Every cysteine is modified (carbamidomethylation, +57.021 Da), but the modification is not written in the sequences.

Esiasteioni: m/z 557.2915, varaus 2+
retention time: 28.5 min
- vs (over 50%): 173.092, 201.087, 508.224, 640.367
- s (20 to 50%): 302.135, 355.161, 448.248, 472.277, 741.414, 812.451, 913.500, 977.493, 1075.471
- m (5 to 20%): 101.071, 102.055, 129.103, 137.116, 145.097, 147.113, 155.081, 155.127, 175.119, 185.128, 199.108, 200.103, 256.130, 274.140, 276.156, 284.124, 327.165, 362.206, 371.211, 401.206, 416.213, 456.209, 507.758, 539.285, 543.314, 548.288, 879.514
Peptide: AETATPAPVEK (prob. 99%)
Mods: none; Molecular formula: C48H80N12O18; Calculated mass: 1112.5714 Da; Precursor error: -2.6 ppm; Protein match: Histone H1.5 (H1-5, P16401); Protein's organism: Homo sapiens; Neutral mass: 1112.568 Da
Explained peaks: 102.055 Imm-E | 129.103 y1-H2O | 147.113 y1 | 173.092 a2 | 199.108 int TP | 201.087 b2 | 274.140 a3 | 276.156 y2 | 284.124 b3-H2O | 302.135 b3 | 355.161 b4-H2O | 362.206 y7-H2O^2 | 371.211 y7^2 | 448.248 y9-H2O^2 | 456.209 b5-H2O | 472.277 y4 | 543.314 y5 | 548.288 p-H2O^2 | 640.367 y6 | 741.414 y7 | 812.451 y8 | 913.500 y9

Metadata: Sampled organism(s): Homo sapiens. Sample details: material: cells; strain: 143B.TK- and its rho0 derivative (mixed); method: SILAC labelling, Q Exactive; silac mix: rho0 cells versus parental 143B.TK- cells. The technique used to fragment the peptides was HCD.